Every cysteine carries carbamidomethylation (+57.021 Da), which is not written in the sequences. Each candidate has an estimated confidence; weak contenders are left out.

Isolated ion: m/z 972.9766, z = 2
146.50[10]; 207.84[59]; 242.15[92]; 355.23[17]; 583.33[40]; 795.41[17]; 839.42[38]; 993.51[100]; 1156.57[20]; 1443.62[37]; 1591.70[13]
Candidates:
* IQIFGDDYPTPDHTAVR | probable
Modifications: none; Bonds covered: 7 of 16; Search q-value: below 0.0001; Taxon: Amycolatopsis mediterranei; Residues whose order the peaks leave open: I1-Q2, G5-D7, P9-T10, P11-D12, H13-R17
Assigned peaks: 242.15 = b(2), 355.23 = b(3), 583.33 = y(5), 795.41 = y(7), 993.51 = y(9), 1156.57 = y(10), 1443.62 = y(13)

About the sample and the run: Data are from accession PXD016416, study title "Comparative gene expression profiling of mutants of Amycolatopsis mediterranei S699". The biological source of the sample is Amycolatopsis mediterranei S699. Recorded for this sample: material: cells. Digestion: trypsin. Instrument used: Q Exactive.